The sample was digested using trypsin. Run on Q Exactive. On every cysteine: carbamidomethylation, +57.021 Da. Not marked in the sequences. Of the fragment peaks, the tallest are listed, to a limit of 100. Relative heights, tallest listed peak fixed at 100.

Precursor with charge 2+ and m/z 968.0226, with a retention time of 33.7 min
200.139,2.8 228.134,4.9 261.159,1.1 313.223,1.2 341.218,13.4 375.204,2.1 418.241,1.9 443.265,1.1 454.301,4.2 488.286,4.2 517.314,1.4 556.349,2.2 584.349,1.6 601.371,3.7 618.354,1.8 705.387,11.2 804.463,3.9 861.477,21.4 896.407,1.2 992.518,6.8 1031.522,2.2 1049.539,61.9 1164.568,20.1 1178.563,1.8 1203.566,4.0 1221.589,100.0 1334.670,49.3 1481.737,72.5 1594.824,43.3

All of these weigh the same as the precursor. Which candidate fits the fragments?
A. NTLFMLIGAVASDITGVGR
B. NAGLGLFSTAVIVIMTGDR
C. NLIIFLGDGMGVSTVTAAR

Option C.

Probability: 99%
Matched peaks: a2 at 200.139, b2 at 228.134, int. IF at 261.159, a3 at 313.223, b3 at 341.218, y4 at 418.241, b4 at 454.301, y5 at 517.314, b5-NH3 at 584.349, b5 at 601.371, y6 at 618.354, y7 at 705.387, y8 at 804.463, y9 at 861.477, y10 at 992.518, y11-H2O at 1031.522, y11 at 1049.539, y12 at 1164.568, y13 at 1221.589, y14 at 1334.670, y15 at 1481.737, y16 at 1594.824